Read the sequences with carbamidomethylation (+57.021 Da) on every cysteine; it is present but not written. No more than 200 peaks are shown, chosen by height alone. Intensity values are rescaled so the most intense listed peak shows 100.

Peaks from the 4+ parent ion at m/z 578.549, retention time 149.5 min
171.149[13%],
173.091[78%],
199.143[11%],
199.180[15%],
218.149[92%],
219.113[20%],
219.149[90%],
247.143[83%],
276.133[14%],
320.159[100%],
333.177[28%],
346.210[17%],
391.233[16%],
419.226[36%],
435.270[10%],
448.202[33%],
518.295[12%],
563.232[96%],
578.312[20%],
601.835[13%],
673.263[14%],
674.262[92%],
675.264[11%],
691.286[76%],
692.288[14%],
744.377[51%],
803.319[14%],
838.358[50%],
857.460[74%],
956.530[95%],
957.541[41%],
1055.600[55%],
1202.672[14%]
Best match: TAFVVIALHHGLDVFQDDDAK (prob. 99%)
Molecular formula: C105H159N27O32
Explained intensity: 71%
Residues the ladder does not order: T1-A2, I6-V14, A20-K21
Marked peaks: 218.149 y2 | 333.177 y3 | 448.202 y4 | 563.232 y5 | 691.286 y6 | 838.358 y7 | 173.091 b2 | 320.159 b3 | 419.226 b4 | 518.295 b5 | 674.262 y6-NH3 | 391.233 a4 | 171.149 int. VV-CO | 199.143 int. VV | 219.113 int. AF | 219.149 int. FV-CO | 247.143 int. FV | 276.133 int. FQ | 346.210 int. FVV | 435.270 int. IALH | 675.264 y6-NH3+i | 692.288 y6+i

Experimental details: The proteins underwent trypsin digestion. Acquisition instrument: Q Exactive Plus.